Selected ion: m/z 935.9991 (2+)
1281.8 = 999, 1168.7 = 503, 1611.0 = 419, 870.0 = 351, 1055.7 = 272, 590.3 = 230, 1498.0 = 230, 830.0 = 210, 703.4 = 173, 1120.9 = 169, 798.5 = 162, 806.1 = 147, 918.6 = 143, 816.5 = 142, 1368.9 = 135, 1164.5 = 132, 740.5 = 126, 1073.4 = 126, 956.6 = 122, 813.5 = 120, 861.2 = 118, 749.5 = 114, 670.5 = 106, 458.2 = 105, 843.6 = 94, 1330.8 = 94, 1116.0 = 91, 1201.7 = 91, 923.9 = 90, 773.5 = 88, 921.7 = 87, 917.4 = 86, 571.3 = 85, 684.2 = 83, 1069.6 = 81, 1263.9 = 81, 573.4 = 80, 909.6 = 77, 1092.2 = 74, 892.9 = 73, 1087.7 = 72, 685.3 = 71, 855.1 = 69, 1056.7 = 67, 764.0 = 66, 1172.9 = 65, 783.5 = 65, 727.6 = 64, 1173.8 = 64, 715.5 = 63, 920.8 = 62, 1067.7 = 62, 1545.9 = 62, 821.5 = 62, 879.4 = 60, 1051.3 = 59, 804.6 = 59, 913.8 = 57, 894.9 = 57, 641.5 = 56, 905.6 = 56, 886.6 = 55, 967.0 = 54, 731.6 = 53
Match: LVLSKEGAEQIISEIQN
Match confidence: 0.99
Modifications: none
Molecular formula: C81H139N21O29
Precursor error: -11.3 ppm
Cleavages seen: 12 of 16
Protein match: Transition state regulatory protein AbrB (abrB, P08874)
Protein positions: 74-90
Observed mass: 1869.984 Da
Peptide ends: one end was not made by the enzyme
Order taken from the database: L1-V2, S4-K5, A8-Q10
Ions assigned:
y5-17: 573.4
y5: 590.3
b12^2+: 641.5
b6: 670.5
y6: 703.4
b7: 727.6
b14^2+: 749.5
y14^2+: 773.5
b8 or y7-18: 798.5
b15^2+: 806.1
y7: 816.5
y15^2+: 830.0
b16^2+: 870.0
b9-18: 909.6
b10: 1055.7
b10 13C: 1056.7
b11: 1168.7
y11: 1201.7
b12-18: 1263.9
b12: 1281.8
y12: 1330.8
b13: 1368.9
b14: 1498.0
y14: 1545.9
b15: 1611.0

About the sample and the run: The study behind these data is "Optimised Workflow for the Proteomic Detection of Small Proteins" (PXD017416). The sample analysed here came from Bacillus subtilis subsp. subtilis str. 168. Recorded for this sample: strain: 168 trp+; material: cells (intracellular proteins); extract: Arg-C digest; method: LTQ Orbitrap Elite, CID. Fragmentation | CID. Low-resolution MS/MS; allow 0.5 m/z on fragment masses.